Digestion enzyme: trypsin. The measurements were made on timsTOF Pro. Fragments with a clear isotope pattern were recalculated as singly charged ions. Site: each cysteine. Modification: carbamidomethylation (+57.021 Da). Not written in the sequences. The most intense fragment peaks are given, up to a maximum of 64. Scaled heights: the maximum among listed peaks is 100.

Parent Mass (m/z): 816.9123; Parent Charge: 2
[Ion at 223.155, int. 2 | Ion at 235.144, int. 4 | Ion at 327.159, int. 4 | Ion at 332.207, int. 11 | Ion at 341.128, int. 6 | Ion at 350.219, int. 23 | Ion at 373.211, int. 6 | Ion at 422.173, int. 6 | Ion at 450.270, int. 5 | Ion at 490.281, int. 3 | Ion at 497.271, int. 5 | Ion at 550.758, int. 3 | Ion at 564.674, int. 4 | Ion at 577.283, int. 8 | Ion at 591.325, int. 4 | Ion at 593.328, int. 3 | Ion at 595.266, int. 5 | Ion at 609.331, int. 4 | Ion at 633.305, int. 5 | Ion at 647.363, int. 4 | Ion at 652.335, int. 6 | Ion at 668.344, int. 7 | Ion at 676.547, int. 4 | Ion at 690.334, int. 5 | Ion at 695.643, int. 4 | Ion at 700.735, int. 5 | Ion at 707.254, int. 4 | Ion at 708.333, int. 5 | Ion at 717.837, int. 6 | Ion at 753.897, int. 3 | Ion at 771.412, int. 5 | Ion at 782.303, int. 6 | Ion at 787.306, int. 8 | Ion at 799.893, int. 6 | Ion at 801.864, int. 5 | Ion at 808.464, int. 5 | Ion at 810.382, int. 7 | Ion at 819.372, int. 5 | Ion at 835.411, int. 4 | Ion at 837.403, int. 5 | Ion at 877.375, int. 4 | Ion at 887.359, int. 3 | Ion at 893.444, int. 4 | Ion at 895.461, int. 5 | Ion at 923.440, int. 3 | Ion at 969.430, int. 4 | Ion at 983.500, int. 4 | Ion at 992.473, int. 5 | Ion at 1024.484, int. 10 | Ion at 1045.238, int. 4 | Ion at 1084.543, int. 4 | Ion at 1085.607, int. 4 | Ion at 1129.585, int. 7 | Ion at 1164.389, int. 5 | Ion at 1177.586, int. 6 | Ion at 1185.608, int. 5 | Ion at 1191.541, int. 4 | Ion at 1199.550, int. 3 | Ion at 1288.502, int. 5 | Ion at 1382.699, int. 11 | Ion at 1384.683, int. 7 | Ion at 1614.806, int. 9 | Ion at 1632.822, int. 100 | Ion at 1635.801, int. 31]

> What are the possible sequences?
{"HLVSATMSGVTTCLR": "high"}

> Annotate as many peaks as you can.
y8 (893.44), y9 +M (1024.48), y13 (1382.70), b3 +HLV (350.22), b6 +SAT (609.33), b10 (983.50), b11 +T (1084.54), b12 +T (1185.61), y5-NH3 (633.31), b3-H2O (332.21), b5-H2O (490.28), b6-H2O (591.33), a2 (223.16), parent (1632.82)

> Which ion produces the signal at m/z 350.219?
The annotation at m/z 350.219 is b3, which stands for the first 3 residues (HLV), charge 1+.

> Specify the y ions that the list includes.
y8, y9 and y13.